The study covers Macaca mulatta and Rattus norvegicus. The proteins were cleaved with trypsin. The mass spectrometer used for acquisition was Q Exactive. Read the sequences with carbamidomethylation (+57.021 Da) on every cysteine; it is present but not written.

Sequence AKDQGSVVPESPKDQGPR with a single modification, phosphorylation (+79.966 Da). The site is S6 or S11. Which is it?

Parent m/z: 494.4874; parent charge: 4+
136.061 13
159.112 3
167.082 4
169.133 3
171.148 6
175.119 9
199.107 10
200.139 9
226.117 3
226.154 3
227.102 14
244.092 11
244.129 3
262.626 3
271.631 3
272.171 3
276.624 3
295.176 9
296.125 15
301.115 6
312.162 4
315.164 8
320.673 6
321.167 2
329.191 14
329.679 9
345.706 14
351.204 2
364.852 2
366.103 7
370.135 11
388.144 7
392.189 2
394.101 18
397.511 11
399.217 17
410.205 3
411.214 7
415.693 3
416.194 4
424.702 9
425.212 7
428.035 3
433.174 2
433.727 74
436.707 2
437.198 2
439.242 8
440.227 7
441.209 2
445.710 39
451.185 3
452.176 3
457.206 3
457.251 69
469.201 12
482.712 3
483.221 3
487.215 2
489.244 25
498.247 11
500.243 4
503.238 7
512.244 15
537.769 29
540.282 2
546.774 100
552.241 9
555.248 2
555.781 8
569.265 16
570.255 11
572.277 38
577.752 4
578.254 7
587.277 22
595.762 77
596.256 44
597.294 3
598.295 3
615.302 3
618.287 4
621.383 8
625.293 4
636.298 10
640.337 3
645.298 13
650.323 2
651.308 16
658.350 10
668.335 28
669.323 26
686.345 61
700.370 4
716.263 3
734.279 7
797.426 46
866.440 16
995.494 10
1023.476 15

The modification resides on S11; written in full, AKDQGSVVPES[+79.9663]PKDQGPR. Take b6 at 587.277, y10²⁺ at 595.762 and b7 at 686.345: this evidence fits S11 and not S6.

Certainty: 0.99
Fragment matches: 175.119 is y1, 199.107 is PE-CO internal, 200.139 is b2, 226.154 is PK internal, 227.102 is PE internal, 244.092 is DQ internal, 244.129 is KD internal, 272.171 is y2, 301.115 is DQG internal, 312.162 is y3-NH3, 315.164 is b3, 329.191 is y3, 388.144 is DQGS internal, 394.101 is PES[+79.9663] internal, 397.511 is y10³⁺, 399.217 is y7²⁺, 425.212 is b4-H2O, 433.727 is y8-H3PO4²⁺, 439.242 is y4-H2O, 440.227 is y4-NH3, 457.251 is y4, 482.712 is y8²⁺, 483.221 is b5-NH3, 498.247 is y9-H3PO4²⁺, 500.243 is b5, 546.774 is y10-H3PO4²⁺, 555.248 is y5-NH3, 569.265 is b6-H2O, 570.255 is b6-NH3, 572.277 is y5, 587.277 is b6, 595.762 is y10²⁺, 636.298 is y11-H2O²⁺, 645.298 is y11²⁺, 658.350 is a7, 668.335 is b7-H2O, 669.323 is b7-NH3, 686.345 is b7, 700.370 is y6, 734.279 is PES[+79.9663]PKD internal, 797.426 is y7, 866.440 is y8-H3PO4, 995.494 is y9-H3PO4